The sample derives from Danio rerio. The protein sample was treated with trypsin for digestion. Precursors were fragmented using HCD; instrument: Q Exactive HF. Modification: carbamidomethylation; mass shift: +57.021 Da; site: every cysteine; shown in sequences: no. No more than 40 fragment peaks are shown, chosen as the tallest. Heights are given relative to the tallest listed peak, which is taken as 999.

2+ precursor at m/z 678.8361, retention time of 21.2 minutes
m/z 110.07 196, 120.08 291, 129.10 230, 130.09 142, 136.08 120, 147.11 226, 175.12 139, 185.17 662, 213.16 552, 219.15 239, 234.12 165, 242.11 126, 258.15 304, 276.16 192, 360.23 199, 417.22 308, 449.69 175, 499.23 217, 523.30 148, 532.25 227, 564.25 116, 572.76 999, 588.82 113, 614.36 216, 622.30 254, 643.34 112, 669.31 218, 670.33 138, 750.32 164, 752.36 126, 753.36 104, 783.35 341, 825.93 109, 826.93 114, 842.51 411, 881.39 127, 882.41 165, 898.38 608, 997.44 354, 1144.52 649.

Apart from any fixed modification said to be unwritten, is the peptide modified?
No modification to report.

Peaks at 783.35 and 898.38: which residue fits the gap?
The separation is 115.03, consistent with aspartate (D) at residue mass 115.03.

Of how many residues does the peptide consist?
Its length is 11 residues.

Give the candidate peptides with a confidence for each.
LVFVDNHDNQR (prob. 99%)

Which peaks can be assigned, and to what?
Imm-H	110.07
Imm-F	120.08
y1	175.12
a2	185.17
b2	213.16
b3	360.23
y3	417.22
y7++	449.69
y8++	499.23
y4	532.25
y9-NH3++	564.25
y9++	572.76
y10++	622.30
y5	669.31
prec-NH3++	670.33
y6	783.35
y7	898.38
y8	997.44
y9	1144.52